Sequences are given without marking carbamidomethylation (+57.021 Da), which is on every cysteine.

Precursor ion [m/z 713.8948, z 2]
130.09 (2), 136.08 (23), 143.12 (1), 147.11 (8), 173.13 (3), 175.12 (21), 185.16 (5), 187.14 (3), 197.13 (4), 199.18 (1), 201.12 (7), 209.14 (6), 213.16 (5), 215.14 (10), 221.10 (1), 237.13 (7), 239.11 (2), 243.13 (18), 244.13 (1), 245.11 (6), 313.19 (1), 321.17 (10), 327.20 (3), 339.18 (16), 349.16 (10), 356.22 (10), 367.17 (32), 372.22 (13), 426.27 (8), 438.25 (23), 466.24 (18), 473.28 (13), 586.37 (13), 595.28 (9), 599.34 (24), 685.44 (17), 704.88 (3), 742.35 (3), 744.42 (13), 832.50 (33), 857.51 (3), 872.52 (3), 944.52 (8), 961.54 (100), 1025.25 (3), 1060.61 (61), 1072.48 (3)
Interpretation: AGTHVEFVLAQVR (confidence 99%)
Modified residues: none
Precursor error: +1.5 ppm
Share of listed intensity explained: 74%
Bond coverage: 8 of 12
Stretches of unproven order: A1-T3, A10-V12
Fragment assignments:
y1 175.12
internal-VL-CO 185.16
internal-HV-CO 209.14
internal-VL 213.16
internal-TH-H2O 221.10
internal-HV 237.13
internal-TH 239.11
internal-LAQ 313.19
a4 339.18
b4-H2O 349.16
b4 367.17
a5 438.25
b5 466.24
y4 473.28
y5 586.37
b6 595.28
y10 2+ 599.34
y6 685.44
precursor-H2O 2+ 704.88
b7 742.35
y7 832.50
y8-NH3 944.52
y8 961.54
y9 1060.61

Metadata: The digest was prepared with trypsin. The instrument used was Q Exactive.